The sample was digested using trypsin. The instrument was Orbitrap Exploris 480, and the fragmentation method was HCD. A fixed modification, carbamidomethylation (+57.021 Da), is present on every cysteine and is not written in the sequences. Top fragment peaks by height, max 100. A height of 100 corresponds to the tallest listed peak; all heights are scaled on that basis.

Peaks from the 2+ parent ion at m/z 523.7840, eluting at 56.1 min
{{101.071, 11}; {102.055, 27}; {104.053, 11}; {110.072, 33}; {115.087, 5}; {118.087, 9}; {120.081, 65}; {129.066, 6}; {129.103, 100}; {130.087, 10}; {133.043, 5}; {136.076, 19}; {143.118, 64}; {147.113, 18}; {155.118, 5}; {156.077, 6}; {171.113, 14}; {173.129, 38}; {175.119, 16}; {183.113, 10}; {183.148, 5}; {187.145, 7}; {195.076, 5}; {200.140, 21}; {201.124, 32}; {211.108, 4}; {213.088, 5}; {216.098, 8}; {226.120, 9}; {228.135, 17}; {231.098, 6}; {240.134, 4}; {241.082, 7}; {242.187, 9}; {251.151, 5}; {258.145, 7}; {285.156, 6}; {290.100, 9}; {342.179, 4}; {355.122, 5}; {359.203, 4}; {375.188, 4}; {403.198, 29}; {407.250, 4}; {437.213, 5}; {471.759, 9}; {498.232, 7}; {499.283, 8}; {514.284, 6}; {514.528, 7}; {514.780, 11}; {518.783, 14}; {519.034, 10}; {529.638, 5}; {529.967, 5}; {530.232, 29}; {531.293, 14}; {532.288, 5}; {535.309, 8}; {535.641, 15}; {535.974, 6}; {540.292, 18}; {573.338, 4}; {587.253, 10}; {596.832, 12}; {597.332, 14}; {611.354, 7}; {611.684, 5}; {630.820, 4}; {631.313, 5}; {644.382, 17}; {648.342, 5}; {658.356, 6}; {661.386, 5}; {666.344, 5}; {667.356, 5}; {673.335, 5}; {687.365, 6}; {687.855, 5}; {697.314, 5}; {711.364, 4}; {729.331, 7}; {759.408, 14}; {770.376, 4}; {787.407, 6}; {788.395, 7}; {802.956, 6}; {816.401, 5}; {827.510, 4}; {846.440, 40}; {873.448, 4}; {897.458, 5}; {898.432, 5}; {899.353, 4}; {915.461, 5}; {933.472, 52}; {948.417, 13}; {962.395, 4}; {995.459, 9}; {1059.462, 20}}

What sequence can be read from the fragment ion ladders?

Charge 2+ and m/z 523.7840 put the neutral mass of the precursor at 1045.553 Da.

From the C-terminus, the y series, with water plus one proton (19.018) as its origin:
y1 118.087: +99.069 = V
y? 403.198: +285.111 = a gap that this step does not resolve
y? 531.293: +128.095 = K
y? 644.382: +113.089 = L/I
y? 759.408: +115.026 = D
y? 846.440: +87.032 = S
y? 933.472: +87.032 = S
How far from the last y ion to MH+? 113.09 = L/I

Sequence with mass gaps: LSSDLK(285.111 Da)V. L stands for leucine or isoleucine, which have the same mass.

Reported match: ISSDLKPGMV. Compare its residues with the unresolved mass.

285.111 = PGM (calculated 285.115)
Its calculated mass is 1045.548 Da, and the precursor gives 1045.553.

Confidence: confident
Labelled peaks: Imm-M = 104.053, y1 = 118.087, a2 = 173.129, b2-H2O = 183.113, b2 = 201.124, SSD internal = 290.100, y4 = 403.198, precursor-H2O++ = 514.780, y5 = 531.293, y6 = 644.382, y7 = 759.408, y8 = 846.440, y9-H2O = 915.461, y9 = 933.472